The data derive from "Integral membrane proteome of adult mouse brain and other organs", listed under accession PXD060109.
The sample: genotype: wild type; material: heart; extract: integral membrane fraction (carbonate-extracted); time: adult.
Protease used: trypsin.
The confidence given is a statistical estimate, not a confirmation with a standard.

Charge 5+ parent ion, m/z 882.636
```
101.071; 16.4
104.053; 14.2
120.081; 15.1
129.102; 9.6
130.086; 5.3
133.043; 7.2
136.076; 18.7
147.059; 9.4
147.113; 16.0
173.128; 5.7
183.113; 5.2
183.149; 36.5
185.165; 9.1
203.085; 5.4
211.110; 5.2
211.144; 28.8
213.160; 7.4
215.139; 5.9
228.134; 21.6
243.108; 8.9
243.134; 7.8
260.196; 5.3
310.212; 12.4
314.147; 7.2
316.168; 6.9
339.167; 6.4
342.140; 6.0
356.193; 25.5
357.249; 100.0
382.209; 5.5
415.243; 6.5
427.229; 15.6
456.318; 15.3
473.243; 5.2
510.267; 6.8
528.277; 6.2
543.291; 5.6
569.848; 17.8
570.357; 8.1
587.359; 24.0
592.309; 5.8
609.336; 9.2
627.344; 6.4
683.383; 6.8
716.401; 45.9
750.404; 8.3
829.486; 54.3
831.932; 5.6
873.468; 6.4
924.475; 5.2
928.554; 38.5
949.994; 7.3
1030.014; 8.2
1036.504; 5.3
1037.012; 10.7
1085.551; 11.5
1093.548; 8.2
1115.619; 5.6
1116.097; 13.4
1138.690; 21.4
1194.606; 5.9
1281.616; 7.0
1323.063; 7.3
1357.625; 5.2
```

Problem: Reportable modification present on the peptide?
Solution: Yes. On the peptide: carbamidomethylation on C18 and propionamide on C22.

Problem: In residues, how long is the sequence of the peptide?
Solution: 39 residues.

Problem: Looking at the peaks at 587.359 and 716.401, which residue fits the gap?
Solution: gap=129.042; residue=glutamate (E); residue mass=129.043

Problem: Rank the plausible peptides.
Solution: LNQATVTSNRPGLFYGQC[+57.0215]SEIC[+71.0371]GSNHSFMPIVLEMVPLK [probable, 85%]; or something else [unlikely, 15%]

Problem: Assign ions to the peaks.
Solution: y(1) 147.113, y(2) 260.196, y(3) 357.249, y(4) 456.318, y(5) 587.359, y(6) 716.401, y(7) 829.486, y(7) 2+ 415.243, y(8) 928.554, y(10) 1138.690, y(10) 2+ 569.848, y(17) 2+ 949.994, y(18) 2+ 1037.012, y(22) 2+ 1281.616, b(2) 228.134, b(3) 356.193, b(4) 427.229, b(5) 528.277, b(6) 627.344, b(10) 2+ 543.291, b(14) 2+ 750.404, b(15) 2+ 831.932, b(17) 2+ 924.475, y(1)-H2O 129.102, y(1)-NH3 130.086, b(2)-NH3 211.110, b(3)-NH3 339.167, b(5)-H2O 510.267, b(6)-H2O 609.336, int PI-CO 183.149, int IV-CO 185.165, int PI 211.144, int IV 213.160, int EI-CO 215.139, int NQ 243.108, int EI 243.134, int PIV 310.212, int NQA 314.147, int VLEM 473.243, int PIVLEM 683.383, immonium Q 101.071, immonium M 104.053, immonium F 120.081, immonium C(cam) 133.043, immonium Y 136.076